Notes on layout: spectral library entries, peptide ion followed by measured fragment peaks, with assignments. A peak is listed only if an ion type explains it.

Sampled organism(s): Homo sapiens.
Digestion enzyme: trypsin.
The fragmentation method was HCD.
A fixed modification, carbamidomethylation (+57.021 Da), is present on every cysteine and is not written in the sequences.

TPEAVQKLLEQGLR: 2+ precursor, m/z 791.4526
171.113 42.6% = a2+
175.119 43.1% = y1+
199.108 52.4% = b2+
227.103 28.5% = int(PE)
298.140 40.6% = int(PEA)
310.139 19.6% = b3-H2O+
328.150 44.3% = b3+
345.224 14.0% = y3+
381.177 15.6% = b4-H2O+
397.208 14.5% = int(PEAV)
399.187 85.8% = b4+
470.261 23.1% = a5+
473.283 37.3% = y4+
480.246 14.2% = b5-H2O+
498.256 39.3% = b5+
602.326 35.3% = y5+
626.314 17.6% = b6+
627.881 17.4% = y11++
715.409 58.8% = y6+
828.494 82.2% = y7+
956.588 67.9% = y8+
957.592 77.2% = y8+ 13C
1067.628 17.0% = y9-NH3+
1084.647 100.0% = y9+
1183.717 44.9% = y10+
1254.756 21.1% = y11+
1383.794 15.0% = y12+
Confidence: near certain

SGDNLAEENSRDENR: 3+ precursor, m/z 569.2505
117.066 8.9% = a2+
145.061 14.2% = b2+
175.119 13.5% = y1+
230.077 5.4% = int(DN)
260.088 9.8% = b3+
289.162 11.0% = y2+
357.104 7.0% = b4-NH3+
374.131 6.2% = b4+
418.204 8.0% = y3+
445.708 5.5% = y7++
470.188 4.3% = b5-NH3+
487.215 3.5% = b5+
510.228 13.8% = y8++
574.750 26.4% = y9++
601.755 4.0% = y10-NH3++
610.268 100.0% = y10++
666.810 29.2% = y11++
715.316 7.1% = y12-NH3++
723.830 17.2% = y12++
781.343 11.3% = y13++
809.853 7.2% = y14++
1002.424 2.6% = y8-NH3+
Confidence: near certain